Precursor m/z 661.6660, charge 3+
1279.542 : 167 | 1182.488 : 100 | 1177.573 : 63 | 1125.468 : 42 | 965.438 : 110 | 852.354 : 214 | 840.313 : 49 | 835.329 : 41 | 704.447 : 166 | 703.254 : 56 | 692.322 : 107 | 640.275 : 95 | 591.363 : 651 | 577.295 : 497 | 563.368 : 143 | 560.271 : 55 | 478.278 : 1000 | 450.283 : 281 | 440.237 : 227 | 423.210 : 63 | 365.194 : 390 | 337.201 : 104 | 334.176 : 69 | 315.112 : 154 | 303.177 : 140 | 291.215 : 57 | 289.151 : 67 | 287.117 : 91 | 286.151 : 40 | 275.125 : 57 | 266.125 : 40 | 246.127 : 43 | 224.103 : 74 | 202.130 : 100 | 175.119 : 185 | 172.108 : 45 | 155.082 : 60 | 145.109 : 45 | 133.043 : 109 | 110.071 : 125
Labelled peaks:
175.12: y1
303.18: y2
440.24: y3
577.30: y4
289.15: y4²⁺
692.32: y5
852.35: y6
965.44: y7
1125.47: y8
1182.49: y9
1279.54: y10
640.28: y10²⁺
202.13: b1
365.19: b2
478.28: b3
591.36: b4
704.45: b5
286.15: y2-NH3
423.21: y3-NH3
560.27: y4-NH3
835.33: y6-NH3
337.20: a2
450.28: a3
563.37: a4
155.08: int(PG)
266.13: int(HQ)
275.13: int(HH)
315.11: int(PGC[Carbamidomethyl])
703.25: int(PGC[Carbamidomethyl]LC[Carbamidomethyl]D)
110.07: imm H
133.04: imm C(cam)
145.11: whole tag
Possible sequences:
#1 [iTRAQ4plex]-GYLLLPGC[Carbamidomethyl]LC[Carbamidomethyl]DHHQR (99%)
PTMs: an iTRAQ 4-plex tag on the N-terminus, carbamidomethylation on C8 and carbamidomethylation on C10; Chemical formula: C83[13C]3H135N26[15N]O23S2; Error: +1.3 ppm; Backbone bonds with an ion: 14 of 14; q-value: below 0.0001

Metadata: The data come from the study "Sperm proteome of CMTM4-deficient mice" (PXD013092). Organism: Mus musculus. The sample: material: sperm; itraq mix: Cmtm4 knockout and wild type. Digestion enzyme: trypsin. Note that the instrument was Q Exactive.